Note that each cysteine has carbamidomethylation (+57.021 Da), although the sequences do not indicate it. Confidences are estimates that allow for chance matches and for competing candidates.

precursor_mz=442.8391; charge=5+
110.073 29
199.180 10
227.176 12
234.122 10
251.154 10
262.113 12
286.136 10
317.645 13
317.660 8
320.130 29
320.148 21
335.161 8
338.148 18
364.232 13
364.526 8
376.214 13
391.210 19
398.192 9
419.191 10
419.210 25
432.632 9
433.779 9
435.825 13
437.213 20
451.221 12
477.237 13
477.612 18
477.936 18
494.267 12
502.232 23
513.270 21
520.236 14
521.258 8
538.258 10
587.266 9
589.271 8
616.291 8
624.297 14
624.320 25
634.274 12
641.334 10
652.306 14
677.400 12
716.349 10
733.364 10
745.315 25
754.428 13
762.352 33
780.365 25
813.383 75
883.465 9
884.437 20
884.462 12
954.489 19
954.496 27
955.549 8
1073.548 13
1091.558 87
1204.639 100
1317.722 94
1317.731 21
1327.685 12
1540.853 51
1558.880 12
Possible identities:
1) EAHVTNQIILHAELQHQTK - 0.99
Mods: none
Chemical formula: C96H156N30O30
Theoretical neutral mass: 2209.1604 Da
Mass error: -0.6 ppm
Intensity explained: 53%
Backbone bonds with an ion: 14 of 18
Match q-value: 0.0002
Precursor neutral mass: 2209.159 Da
Peak annotations: 376.21 = y3 +QTK, 513.27 = y4 +H, 641.33 = y5 +Q, 754.43 = y6 +L, 883.47 = y7 +E, 954.50 = y8 +A, 1091.56 = y9 +H, 364.53 = y9 3+, 1204.64 = y10 +L, 1317.73 = y11 +I, 477.61 = y12 3+ +I, 1558.88 = y13 +Q, 338.15 = b3 +EAH, 437.21 = b4 +V, 538.26 = b5 +T, 652.31 = b6 +N, 780.37 = b7 +Q, 624.32 = y5-NH3, 1073.55 = y9-H2O, 1540.85 = y13-H2O, 320.13 = b3-H2O, 419.21 = b4-H2O, 317.65 = b6-H2O 2+, 762.35 = b7-H2O, 199.18 = int. II-CO, 227.18 = int. II, 364.23 = int. ILH, 110.07 = immonium H

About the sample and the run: Biological source: Fasciola hepatica. The study characterises the protein cargo of extracellular vesicles released in vitro by adult Fasciola hepatica and isolated by a gravity flow dialysis method, comparing it with vesicles from differential centrifugation, and tests their immunomodulatory effects on murine dendritic cells. The deposited data are a shotgun proteomics identification of the gravity-flow vesicles. Sample conditions: material: extracellular vesicles from excretory-secretory products; time: adult stage, 5 h culture; extract: gravity flow dialysis isolation. The enzyme used for digestion was trypsin.